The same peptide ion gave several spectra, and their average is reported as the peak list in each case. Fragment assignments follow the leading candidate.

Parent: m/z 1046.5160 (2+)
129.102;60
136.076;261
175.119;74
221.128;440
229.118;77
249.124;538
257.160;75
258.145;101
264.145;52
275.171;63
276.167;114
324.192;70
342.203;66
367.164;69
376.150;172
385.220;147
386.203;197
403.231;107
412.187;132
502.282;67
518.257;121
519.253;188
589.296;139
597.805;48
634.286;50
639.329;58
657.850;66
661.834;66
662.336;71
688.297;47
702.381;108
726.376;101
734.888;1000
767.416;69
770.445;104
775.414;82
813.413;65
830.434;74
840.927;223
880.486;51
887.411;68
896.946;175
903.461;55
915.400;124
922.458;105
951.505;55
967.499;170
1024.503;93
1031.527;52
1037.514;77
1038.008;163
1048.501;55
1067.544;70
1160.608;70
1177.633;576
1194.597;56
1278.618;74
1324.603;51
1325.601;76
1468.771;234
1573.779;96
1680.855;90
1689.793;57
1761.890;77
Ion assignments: {"275.171": "y2", "403.231": "y3", "518.257": "y4", "589.296": "y5", "702.381": "y6", "830.434": "y7", "967.499": "y8", "1177.633": "y10", "657.850": "y11^2", "1468.771": "y13", "734.888": "y13^2", "1680.855": "y15", "840.927": "y15^2", "922.458": "y16^2", "249.124": "b2", "412.187": "b3", "915.400": "b8", "1689.793": "b15", "129.102": "y1-H2O", "257.160": "y2-H2O", "258.145": "y2-NH3", "385.220": "y3-H2O", "386.203": "y3-NH3", "813.413": "y7-NH3", "1160.608": "y10-NH3", "726.376": "y13-NH3^2", "221.128": "a2", "887.411": "a8", "1037.514": "precursor-H2O^2", "1038.008": "precursor-NH3^2", "367.164": "int PDPG", "376.150": "int YPD", "502.282": "int PGHPI", "639.329": "int PGHPIH", "136.076": "immonium Y"}
Putative peptide: TFYPDPGHPIHQLADQQK
How sure: confident, 99%
Modified residues: none; Calculated monoisotopic mass: 2091.0174 Da; Taxon: Escherichia coli

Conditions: Biological source: Escherichia coli. How were the ions fragmented? By HCD.